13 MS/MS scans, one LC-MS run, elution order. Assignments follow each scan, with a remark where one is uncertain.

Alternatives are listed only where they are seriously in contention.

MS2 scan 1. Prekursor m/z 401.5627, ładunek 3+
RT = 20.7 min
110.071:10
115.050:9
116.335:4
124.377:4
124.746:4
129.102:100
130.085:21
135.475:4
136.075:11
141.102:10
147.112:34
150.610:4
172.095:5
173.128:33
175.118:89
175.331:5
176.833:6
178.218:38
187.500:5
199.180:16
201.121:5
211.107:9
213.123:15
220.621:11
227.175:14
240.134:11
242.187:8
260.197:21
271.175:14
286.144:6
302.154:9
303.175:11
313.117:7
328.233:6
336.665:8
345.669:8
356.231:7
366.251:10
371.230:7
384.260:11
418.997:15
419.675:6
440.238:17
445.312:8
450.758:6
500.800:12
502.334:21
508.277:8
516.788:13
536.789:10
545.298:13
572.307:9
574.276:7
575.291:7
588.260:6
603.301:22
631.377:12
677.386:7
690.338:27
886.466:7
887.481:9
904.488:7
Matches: unknown

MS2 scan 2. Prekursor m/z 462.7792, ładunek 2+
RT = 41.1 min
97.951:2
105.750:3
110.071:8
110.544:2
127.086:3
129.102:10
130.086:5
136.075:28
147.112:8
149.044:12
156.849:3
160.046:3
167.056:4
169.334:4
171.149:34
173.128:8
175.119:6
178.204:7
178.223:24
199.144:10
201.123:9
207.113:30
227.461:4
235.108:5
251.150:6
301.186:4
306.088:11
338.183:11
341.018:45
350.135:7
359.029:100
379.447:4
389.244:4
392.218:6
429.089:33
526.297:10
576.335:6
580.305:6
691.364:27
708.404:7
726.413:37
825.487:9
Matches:
#1 VVTVHLEK (fairly confident, 90%)
Mods: none
Chemical formula: C42H73N11O12
Calculated mass: 923.5440 Da
Mass error: -0.2 ppm
Explained intensity: 26%
Organism: Homo sapiens
Residues whose order the peaks leave open: T3-V4, H5-E7
Peak annotations: imm H 110.071, y1-H2O 129.102, y1-NH3 130.086, y1 147.112, a2 171.149, b2 199.144, int(TVH) 338.183, y4 526.297, y6-H2O 708.404, y6 726.413, y7 825.487

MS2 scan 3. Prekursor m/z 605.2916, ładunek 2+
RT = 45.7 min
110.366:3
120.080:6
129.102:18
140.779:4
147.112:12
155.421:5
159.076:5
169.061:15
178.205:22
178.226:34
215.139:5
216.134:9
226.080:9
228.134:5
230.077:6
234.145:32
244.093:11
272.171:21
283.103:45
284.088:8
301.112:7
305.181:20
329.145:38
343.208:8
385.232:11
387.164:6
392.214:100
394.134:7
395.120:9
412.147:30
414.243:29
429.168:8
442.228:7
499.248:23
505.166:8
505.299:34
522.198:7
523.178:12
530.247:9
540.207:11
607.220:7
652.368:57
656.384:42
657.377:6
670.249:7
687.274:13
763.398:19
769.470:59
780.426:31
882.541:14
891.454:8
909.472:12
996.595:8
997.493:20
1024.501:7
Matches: no confident match

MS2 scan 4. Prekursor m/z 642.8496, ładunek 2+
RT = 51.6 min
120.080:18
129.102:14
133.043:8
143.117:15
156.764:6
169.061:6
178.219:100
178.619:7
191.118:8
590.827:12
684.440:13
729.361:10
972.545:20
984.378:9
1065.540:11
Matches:
#1 SPQSNSPVLLSR (tentative, 60%)
Peak annotations: y11-NH3++ 590.827, y6 684.440, y9 972.545

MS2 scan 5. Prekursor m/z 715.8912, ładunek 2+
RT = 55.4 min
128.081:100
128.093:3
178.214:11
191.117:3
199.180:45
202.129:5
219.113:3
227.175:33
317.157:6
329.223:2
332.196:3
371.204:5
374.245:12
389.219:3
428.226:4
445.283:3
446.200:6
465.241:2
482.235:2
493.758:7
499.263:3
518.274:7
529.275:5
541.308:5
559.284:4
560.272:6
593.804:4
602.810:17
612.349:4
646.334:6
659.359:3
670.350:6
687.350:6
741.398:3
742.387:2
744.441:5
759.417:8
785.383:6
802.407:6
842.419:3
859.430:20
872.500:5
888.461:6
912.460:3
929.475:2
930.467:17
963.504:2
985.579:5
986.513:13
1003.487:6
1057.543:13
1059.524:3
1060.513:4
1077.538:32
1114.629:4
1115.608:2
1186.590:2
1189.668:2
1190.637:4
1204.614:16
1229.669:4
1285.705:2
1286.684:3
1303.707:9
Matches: not identified

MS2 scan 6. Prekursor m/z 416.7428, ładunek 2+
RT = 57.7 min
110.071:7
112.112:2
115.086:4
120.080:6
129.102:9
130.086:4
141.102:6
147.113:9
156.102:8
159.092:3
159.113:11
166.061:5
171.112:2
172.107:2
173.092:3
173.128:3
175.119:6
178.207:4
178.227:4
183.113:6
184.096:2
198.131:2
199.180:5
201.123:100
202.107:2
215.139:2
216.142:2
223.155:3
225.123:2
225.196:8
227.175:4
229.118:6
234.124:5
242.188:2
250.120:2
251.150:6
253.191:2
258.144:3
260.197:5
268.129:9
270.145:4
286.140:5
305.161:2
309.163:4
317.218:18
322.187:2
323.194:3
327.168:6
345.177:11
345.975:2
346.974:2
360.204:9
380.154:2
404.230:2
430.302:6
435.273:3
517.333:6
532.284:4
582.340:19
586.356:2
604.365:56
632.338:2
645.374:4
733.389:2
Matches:
#1 DISSIGLK (fairly confident, 95%)
Mods: none
Chemical formula: C36H65N9O13
Calculated mass: 831.4702 Da
Mass error: +1.0 ppm
Explained intensity: 53%
Organism: Homo sapiens
Residues whose order the peaks leave open: D1-I2
Peak annotations: y1-H2O 129.102, y1-NH3 130.086, y1 147.113, int(IG) 171.112, a2 201.123, b2 229.118, y2-H2O 242.188, int(SIG) 258.144, y2 260.197, y3 317.218, int(SSIG) 345.177, y4 430.302, y5 517.333, y6-H2O 586.356, y6 604.365

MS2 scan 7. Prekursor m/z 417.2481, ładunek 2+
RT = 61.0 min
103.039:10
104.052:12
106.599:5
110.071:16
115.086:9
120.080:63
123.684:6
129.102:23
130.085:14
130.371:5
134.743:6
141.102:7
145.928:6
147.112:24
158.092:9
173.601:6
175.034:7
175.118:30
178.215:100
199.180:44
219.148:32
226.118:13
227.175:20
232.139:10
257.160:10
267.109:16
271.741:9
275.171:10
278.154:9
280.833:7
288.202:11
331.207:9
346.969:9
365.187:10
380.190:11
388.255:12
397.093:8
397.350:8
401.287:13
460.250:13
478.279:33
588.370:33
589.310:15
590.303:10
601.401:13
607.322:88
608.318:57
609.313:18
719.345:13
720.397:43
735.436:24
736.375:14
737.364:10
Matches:
#1 ILEFVGR (confident, 98%)
Mods: none
Chemical formula: C39H64N10O10
Calculated mass: 832.4807 Da
Mass error: +1.1 ppm
Explained intensity: 37%
Residues whose order the peaks leave open: none
Peak annotations: imm F 120.080, y1-NH3 158.092, y1 175.118, a2 199.180, b2 227.175, y2 232.139, y3 331.207, y4 478.279, y5-H2O 589.310, y5-NH3 590.303, y5 607.322, y6 720.397

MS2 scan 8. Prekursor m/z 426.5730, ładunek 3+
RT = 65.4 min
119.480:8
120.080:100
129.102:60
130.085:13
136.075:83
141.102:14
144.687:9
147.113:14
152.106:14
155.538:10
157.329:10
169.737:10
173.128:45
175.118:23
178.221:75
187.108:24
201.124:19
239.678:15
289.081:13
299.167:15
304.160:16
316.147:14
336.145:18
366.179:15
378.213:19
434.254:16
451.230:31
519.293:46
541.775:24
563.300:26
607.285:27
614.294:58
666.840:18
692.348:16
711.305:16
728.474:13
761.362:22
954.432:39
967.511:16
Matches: not identified

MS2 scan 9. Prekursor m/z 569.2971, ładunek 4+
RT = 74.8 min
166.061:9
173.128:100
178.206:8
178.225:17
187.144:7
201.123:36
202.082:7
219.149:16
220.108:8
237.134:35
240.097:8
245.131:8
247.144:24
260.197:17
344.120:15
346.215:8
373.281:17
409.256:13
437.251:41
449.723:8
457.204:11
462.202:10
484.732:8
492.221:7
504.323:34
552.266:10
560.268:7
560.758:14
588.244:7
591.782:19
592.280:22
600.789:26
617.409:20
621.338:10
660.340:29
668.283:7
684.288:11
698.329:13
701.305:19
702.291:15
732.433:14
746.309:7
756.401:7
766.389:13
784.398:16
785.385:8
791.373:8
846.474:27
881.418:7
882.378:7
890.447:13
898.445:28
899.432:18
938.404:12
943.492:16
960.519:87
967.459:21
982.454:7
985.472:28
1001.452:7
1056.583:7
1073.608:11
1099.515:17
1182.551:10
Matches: no peptide assigned

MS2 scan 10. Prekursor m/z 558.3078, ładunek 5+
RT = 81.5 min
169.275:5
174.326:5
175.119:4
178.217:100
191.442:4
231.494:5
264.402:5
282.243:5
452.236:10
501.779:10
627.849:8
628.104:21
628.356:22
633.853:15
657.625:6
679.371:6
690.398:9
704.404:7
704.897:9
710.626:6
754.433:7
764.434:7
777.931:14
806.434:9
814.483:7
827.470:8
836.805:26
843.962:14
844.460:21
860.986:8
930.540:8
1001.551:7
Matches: none found

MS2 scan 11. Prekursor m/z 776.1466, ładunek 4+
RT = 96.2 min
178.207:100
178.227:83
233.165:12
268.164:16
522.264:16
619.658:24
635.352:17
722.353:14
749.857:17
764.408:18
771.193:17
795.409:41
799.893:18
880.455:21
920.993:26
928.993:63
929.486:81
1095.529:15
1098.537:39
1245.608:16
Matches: no peptide assigned

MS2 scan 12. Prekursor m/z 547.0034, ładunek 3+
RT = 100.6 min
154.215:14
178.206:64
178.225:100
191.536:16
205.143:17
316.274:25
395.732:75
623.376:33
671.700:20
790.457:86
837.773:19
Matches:
#1 DPLLLAIIPK(gg)YLR (tentative, 60%)
Peak annotations: y5++ 395.732, b6 623.376, y5 790.457

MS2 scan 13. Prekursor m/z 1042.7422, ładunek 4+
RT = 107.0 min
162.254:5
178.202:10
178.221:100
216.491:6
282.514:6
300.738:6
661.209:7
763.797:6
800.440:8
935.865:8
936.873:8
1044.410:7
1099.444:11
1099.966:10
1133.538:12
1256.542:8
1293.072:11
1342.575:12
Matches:
#1 TDEQALLSSILAK(gg)TASNIIDVSAADSQGMEQHEYM(ox)DR (doubtful, 30%)
#2 TDEQALLSSILAK(gg)TASNIIDVSAADSQGM(ox)EQHEYMDR (doubtful, 30%)
These differ only in where the modification sits.
Peak annotations, taking the likeliest candidate: y12++ 763.797, y16++ 935.865, y19++ 1099.444, y22++ 1256.542, y24++ 1342.575

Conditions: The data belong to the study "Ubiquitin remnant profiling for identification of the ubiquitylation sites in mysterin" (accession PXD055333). This sample is of Homo sapiens origin. Conditions of this sample: strain: HEK293T; material: cells; genotype: mysterin RING finger and ATPase mutant (H4014N/K2426A/K2775A) overexpression; extract: K-ε-GG ubiquitin remnant peptide enrichment. Protease: trypsin. Spectra from Orbitrap Fusion Lumos, fragmentation method HCD.